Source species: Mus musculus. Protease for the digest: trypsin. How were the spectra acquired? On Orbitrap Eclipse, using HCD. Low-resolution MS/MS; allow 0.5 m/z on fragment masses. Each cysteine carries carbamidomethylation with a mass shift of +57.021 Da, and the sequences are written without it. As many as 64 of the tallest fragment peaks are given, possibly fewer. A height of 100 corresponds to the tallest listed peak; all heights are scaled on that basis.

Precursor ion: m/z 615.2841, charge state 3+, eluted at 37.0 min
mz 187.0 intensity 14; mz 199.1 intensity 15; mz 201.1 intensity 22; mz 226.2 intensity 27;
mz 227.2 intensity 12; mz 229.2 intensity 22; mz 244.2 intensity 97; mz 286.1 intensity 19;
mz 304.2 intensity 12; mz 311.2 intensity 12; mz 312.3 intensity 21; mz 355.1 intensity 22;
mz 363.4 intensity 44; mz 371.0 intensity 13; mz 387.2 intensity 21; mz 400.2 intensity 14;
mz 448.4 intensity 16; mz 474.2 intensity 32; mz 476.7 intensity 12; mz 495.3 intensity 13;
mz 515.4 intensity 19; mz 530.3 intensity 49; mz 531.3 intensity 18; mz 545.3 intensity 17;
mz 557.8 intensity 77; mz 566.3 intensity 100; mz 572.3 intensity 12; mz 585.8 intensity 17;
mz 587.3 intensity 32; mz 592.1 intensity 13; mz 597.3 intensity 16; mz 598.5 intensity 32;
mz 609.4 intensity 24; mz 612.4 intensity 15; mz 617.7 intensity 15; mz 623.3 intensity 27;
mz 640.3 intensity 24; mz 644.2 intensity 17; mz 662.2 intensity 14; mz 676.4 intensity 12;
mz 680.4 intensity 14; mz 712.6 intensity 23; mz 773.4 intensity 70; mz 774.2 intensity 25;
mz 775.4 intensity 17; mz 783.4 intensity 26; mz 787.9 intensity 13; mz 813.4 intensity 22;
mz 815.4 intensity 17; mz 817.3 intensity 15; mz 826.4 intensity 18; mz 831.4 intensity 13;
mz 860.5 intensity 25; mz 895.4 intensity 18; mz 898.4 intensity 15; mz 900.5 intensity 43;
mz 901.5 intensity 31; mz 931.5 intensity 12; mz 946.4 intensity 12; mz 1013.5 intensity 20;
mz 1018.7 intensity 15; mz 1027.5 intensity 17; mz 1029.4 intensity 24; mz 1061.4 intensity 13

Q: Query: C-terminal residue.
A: K = lysine.

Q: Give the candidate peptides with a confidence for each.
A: VADPQEGESASPMVSDPK
Reliability: 0.99

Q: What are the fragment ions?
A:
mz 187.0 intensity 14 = ?; mz 199.1 intensity 15 = ?; mz 201.1 intensity 22 = ?; mz 226.2 intensity 27 = y2-H2O;
mz 227.2 intensity 12 = ?; mz 229.2 intensity 22 = ?; mz 244.2 intensity 97 = y2; mz 286.1 intensity 19 = b3;
mz 304.2 intensity 12 = ?; mz 311.2 intensity 12 = ?; mz 312.3 intensity 21 = ?; mz 355.1 intensity 22 = ?;
mz 363.4 intensity 44 = ?; mz 371.0 intensity 13 = ?; mz 387.2 intensity 21 = y7(2+); mz 400.2 intensity 14 = ?;
mz 448.4 intensity 16 = b9-H2O(2+); mz 474.2 intensity 32 = ?; mz 476.7 intensity 12 = ?; mz 495.3 intensity 13 = ?;
mz 515.4 intensity 19 = ?; mz 530.3 intensity 49 = ?; mz 531.3 intensity 18 = ?; mz 545.3 intensity 17 = y5;
mz 557.8 intensity 77 = ?; mz 566.3 intensity 100 = ?; mz 572.3 intensity 12 = ?; mz 585.8 intensity 17 = ?;
mz 587.3 intensity 32 = ?; mz 592.1 intensity 13 = ?; mz 597.3 intensity 16 = ?; mz 598.5 intensity 32 = ?;
mz 609.4 intensity 24 = parent-H2O(3+); mz 612.4 intensity 15 = ?; mz 617.7 intensity 15 = ?; mz 623.3 intensity 27 = b6-NH3;
mz 640.3 intensity 24 = b6; mz 644.2 intensity 17 = ?; mz 662.2 intensity 14 = ?; mz 676.4 intensity 12 = y6;
mz 680.4 intensity 14 = b7-NH3; mz 712.6 intensity 23 = ?; mz 773.4 intensity 70 = y7; mz 774.2 intensity 25 = y7+i;
mz 775.4 intensity 17 = ?; mz 783.4 intensity 26 = ?; mz 787.9 intensity 13 = ?; mz 813.4 intensity 22 = ?;
mz 815.4 intensity 17 = ?; mz 817.3 intensity 15 = ?; mz 826.4 intensity 18 = b8; mz 831.4 intensity 13 = ?;
mz 860.5 intensity 25 = y8; mz 895.4 intensity 18 = ?; mz 898.4 intensity 15 = ?; mz 900.5 intensity 43 = ?;
mz 901.5 intensity 31 = ?; mz 931.5 intensity 12 = y9; mz 946.4 intensity 12 = ?; mz 1013.5 intensity 20 = ?;
mz 1018.7 intensity 15 = y10; mz 1027.5 intensity 17 = ?; mz 1029.4 intensity 24 = ?; mz 1061.4 intensity 13 = ?

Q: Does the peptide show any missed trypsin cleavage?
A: No.

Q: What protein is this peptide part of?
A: Tetratricopeptide repeat protein 1 (Ttc1, Q91Z38), residues 20 to 37.

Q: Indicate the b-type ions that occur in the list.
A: b3, b6 and b8.

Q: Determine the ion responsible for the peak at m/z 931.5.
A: The peak at m/z 931.5 belongs to y9, i.e. the last 9 residues (ASPMVSDPK), charge 1+.